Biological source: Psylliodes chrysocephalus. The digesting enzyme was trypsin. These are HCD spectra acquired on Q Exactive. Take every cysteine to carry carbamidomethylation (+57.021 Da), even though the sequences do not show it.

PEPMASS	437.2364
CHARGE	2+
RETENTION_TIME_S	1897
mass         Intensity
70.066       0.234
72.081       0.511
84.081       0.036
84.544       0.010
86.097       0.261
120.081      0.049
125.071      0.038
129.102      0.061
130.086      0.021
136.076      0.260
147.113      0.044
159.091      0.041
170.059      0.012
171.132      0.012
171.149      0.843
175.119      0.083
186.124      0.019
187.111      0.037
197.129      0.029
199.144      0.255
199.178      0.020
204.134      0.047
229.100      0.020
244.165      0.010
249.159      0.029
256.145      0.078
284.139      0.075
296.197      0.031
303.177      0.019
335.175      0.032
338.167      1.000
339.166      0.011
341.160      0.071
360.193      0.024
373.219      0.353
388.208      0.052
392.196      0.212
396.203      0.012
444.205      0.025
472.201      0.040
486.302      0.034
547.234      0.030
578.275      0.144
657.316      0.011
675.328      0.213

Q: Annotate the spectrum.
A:
- 147.11: y1
- 204.13: y2
- 335.18: y3
- 392.20: y4
- 578.28: y5
- 675.33: y6
- 338.17: y6^2+
- 199.14: b2
- 296.20: b3
- 129.10: y1-H2O
- 130.09: y1-NH3
- 186.12: y2-H2O
- 171.15: a2
- 197.13: int VP
- 256.15: int PW-CO
- 284.14: int PW
- 341.16: int PWG
- 472.20: int PWGM
- 70.07: P immonium
- 72.08: V immonium
- 84.08: K-NH3 immonium
- 159.09: W immonium

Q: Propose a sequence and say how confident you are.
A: {"VVPWGMGK": "99%"}

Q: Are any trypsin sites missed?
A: The peptide contains none.

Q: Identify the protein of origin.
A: beta-glucosidase (PSYICH_LOCUS11115, A0A9P0CY18), residues 379 to 386 (not unique: other genes encoding it, 1).

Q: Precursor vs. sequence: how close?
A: The mass error is +0.5 ppm, as the calculated m/z is 437.2362.